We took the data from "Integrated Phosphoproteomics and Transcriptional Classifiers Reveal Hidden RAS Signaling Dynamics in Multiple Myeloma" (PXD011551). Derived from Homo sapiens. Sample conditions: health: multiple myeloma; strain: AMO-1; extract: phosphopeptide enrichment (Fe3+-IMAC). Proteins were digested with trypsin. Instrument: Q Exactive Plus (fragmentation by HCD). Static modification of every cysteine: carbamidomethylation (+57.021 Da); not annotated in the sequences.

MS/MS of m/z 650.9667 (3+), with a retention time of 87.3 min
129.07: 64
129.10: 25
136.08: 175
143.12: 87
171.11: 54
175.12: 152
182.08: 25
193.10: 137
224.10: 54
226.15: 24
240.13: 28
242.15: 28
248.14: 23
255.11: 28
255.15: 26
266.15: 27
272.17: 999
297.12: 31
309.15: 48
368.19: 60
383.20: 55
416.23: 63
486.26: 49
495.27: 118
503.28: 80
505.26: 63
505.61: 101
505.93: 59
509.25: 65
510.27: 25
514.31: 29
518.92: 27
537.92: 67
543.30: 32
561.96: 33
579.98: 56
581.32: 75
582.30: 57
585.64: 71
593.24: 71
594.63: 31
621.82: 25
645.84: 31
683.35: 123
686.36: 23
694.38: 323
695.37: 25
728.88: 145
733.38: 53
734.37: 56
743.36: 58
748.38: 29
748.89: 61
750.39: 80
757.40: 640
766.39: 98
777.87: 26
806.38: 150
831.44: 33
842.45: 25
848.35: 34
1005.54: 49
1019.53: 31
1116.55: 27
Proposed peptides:
1. AGLGS(+79.97)PERPPKTSPGS(+79.97)PR [98%]
Chemical formula: C76H129N25O31P2
Intensity explained: 52%
Bonds covered: 6 of 17
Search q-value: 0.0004
Source protein: Coiled-coil domain-containing protein 86 (CCDC86, Q9H6F5)
Position in protein: 54-71
Taxon: Homo sapiens
Order not shown by the fragments: A1-G2, G4-S5, P6-S13, P14-S16
Fragment matches:
129.07: 64 <b2>
129.10: 25 <?>
136.08: 175 <?>
143.12: 87 <internal GL-CO>
171.11: 54 <internal GL>
175.12: 152 <y1>
182.08: 25 <?>
193.10: 137 <?>
224.10: 54 <?>
226.15: 24 <internal PK>
240.13: 28 <?>
242.15: 28 <b3>
248.14: 23 <y5-H3PO4^2>
255.11: 28 <?>
255.15: 26 <y2-NH3>
266.15: 27 <?>
272.17: 999 <y2>
297.12: 31 <y5^2>
309.15: 48 <?>
368.19: 60 <b5-H3PO4>
383.20: 55 <internal PER>
416.23: 63 <?>
486.26: 49 <?>
495.27: 118 <y5-H3PO4>
503.28: 80 <y10-H3PO4^2>
505.26: 63 <?>
505.61: 101 <?>
505.93: 59 <?>
509.25: 65 <?>
510.27: 25 <?>
514.31: 29 <?>
518.92: 27 <?>
537.92: 67 <?>
543.30: 32 <?>
561.96: 33 <?>
579.98: 56 <?>
581.32: 75 <y11-H3PO4^2>
582.30: 57 <y6-H3PO4>
585.64: 71 <?>
593.24: 71 <y5>
594.63: 31 <?>
621.82: 25 <?>
645.84: 31 <y12-H3PO4^2>
683.35: 123 <y7-H3PO4>
686.36: 23 <?>
694.38: 323 <y13-H3PO4^2>
695.37: 25 <?>
728.88: 145 <?>
733.38: 53 <?>
734.37: 56 <?>
743.36: 58 <y13^2>
748.38: 29 <?>
748.89: 61 <?>
750.39: 80 <b8-H3PO4>
757.40: 640 <?>
766.39: 98 <?>
777.87: 26 <y14-H3PO4^2>
806.38: 150 <y15-H3PO4^2>
831.44: 33 <?>
842.45: 25 <?>
848.35: 34 <?>
1005.54: 49 <y10-H3PO4>
1019.53: 31 <?>
1116.55: 27 <?>